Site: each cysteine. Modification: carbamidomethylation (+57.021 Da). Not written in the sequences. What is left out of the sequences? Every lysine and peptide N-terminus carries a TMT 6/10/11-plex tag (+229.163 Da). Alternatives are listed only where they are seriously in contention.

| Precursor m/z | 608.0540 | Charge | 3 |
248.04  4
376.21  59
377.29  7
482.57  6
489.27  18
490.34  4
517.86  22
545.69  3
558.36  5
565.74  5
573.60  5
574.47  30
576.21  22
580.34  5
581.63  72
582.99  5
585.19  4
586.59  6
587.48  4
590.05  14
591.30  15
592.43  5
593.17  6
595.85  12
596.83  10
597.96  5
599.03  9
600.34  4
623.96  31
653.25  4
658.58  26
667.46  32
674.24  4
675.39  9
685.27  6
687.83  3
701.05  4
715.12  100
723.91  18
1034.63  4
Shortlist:
  LFSSSLVAIVSLK: 99%
Modifications: only the fixed ones
Chemical formula: C80[13C]8H150N16[15N]2O22
Theoretical neutral mass: 1821.1381 Da
Precursor error: +1.1 ppm
Intensity explained: 48%
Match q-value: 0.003
Source protein: WD repeat domain phosphoinositide-interacting protein 2 (WIPI2, Q9Y4P8)
Identified fragments:
y1	376.21
y1 13C	377.29
y2	489.27
b8++	517.86
y3-H2O	558.36
b9++	574.47
y3	576.21
y4	675.39
b12-H2O++	715.12
b12++	723.91
b8	1034.63

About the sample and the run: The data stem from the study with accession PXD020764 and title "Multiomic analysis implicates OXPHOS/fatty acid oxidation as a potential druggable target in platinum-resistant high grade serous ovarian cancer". Sample: Homo sapiens. Experimental condition: material: cells; health: high grade serous ovarian cancer; extract: acetyl-lysine peptide enrichment (acetylome); multiplexed conditions: cell line pairs (platinum-sensitive and resistant), carboplatin 8 h, 24 h or vehicle, plus bridge channel. Proteolytic enzyme: trypsin. The instrument was Orbitrap Fusion, and the fragmentation method was CID. Low-resolution MS/MS; allow 0.5 m/z on fragment masses.